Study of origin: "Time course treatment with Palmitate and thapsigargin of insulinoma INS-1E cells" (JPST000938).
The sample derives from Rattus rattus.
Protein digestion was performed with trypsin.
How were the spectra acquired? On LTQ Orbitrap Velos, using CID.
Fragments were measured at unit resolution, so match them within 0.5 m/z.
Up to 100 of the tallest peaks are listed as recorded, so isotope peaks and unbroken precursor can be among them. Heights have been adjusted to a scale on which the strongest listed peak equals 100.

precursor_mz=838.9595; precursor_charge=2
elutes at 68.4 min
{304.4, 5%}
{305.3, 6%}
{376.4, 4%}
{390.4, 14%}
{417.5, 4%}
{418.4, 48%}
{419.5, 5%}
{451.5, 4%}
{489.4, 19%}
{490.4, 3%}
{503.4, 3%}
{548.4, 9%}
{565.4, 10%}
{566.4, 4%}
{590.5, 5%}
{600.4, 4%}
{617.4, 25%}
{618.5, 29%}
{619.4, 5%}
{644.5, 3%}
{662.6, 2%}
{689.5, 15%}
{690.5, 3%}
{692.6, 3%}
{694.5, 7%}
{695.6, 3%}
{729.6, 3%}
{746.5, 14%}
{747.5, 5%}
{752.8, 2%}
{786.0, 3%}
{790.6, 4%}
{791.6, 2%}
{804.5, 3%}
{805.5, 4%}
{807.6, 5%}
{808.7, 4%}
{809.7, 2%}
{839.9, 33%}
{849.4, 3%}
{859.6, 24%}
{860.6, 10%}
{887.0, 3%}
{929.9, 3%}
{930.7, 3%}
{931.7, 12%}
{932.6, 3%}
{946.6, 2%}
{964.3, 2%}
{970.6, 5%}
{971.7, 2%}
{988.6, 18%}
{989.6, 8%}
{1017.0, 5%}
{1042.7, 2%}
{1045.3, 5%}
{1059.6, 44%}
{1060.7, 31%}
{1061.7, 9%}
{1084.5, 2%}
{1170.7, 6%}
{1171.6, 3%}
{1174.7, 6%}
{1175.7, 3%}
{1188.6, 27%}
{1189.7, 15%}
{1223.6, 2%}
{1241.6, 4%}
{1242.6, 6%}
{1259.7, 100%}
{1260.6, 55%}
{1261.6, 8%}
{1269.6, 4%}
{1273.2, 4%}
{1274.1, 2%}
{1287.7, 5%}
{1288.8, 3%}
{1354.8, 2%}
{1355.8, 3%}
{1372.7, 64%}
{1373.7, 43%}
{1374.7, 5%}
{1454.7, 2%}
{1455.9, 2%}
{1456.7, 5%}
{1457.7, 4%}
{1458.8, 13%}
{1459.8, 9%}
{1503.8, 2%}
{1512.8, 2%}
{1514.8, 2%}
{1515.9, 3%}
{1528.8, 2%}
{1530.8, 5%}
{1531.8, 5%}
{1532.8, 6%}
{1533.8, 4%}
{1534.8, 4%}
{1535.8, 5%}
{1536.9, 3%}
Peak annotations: 390.4 [a1], 418.4 [b1], 419.5 [b1 isotope], 489.4 [b2], 490.4 [b2 isotope], 503.4 [y5], 590.5 [a3], 617.4 [y6], 618.5 [b3], 619.4 [b3 isotope], 689.5 [b4], 690.5 [b4 isotope], 746.5 [y7], 747.5 [y7 isotope], 790.6 [a5], 859.6 [y8], 860.6 [y8 isotope], 931.7 [b6], 932.6 [b6 isotope], 970.6 [y9-H2O], 971.7 [y9-H2O isotope], 988.6 [y9], 989.6 [y9 isotope], 1059.6 [y10], 1170.7 [y11-H2O], 1174.7 [b8], 1175.7 [b8 isotope], 1188.6 [y11], 1189.7 [y11 isotope], 1259.7 [y12], 1260.6 [y12 isotope]
What it could be:
1. (+304.21)-IAEAEIENLSGAR (very high, 99%)
PTMs: an iTRAQ 8-plex tag on the N-terminus; Chemical formula: C64[13C]7H121N20[15N]O25; Calculated mass: 1675.9048 Da; Mass error: -0.2 ppm; Measured neutral mass: 1675.904 Da